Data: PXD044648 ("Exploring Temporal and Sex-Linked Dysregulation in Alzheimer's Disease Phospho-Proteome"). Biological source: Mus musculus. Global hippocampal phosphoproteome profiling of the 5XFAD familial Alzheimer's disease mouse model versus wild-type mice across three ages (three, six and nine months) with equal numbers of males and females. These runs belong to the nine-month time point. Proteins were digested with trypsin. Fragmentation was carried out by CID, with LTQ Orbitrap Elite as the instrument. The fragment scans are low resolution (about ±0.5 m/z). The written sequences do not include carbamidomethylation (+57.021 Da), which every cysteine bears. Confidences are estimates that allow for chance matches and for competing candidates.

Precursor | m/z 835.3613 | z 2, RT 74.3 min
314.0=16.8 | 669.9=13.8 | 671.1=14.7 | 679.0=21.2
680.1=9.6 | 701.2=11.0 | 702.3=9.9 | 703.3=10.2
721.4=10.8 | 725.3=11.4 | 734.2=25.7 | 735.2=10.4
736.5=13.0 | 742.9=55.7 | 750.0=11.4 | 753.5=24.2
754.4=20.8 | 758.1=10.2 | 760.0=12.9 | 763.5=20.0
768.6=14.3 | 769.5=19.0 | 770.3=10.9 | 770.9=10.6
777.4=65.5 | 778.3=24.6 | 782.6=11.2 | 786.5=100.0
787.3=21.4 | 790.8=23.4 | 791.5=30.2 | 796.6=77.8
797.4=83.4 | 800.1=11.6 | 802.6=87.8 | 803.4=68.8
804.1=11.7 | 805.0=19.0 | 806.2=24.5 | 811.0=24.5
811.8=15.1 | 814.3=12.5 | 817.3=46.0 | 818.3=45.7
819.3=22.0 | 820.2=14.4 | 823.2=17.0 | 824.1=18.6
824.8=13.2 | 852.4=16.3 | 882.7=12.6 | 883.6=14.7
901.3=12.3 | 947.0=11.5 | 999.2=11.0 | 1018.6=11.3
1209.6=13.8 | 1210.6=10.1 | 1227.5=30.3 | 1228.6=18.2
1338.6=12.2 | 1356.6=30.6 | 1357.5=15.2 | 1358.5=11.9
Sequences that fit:
#1 EIHPYLVM[+15.9949]DLEQS[+79.9663] | 0.99
PTMs: oxidation on M8 and phosphorylation on S13; Molecular formula: C70H109N16O27PS; Theoretical neutral mass: 1668.7106 Da; Precursor mass error: -1.6 ppm; Matched intensity: 27%; Bonds covered: 7 of 12; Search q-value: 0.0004; Neutral mass: 1668.708 Da; Stretches of unproven order: I2-L6, D9-L10
Peaks accounted for:
ion	m/z
y2	314.0
y5	671.1
b12^2+	742.9
b6	753.5
y12^2+	770.9
precursor-H3PO4^2+	786.5
y6	818.3
b7	852.4
b10-H2O	1209.6
b10-H2O isotope	1210.6
b10	1227.5
b10 isotope	1228.6
b11-H2O	1338.6
b11	1356.6
b11 isotope	1357.5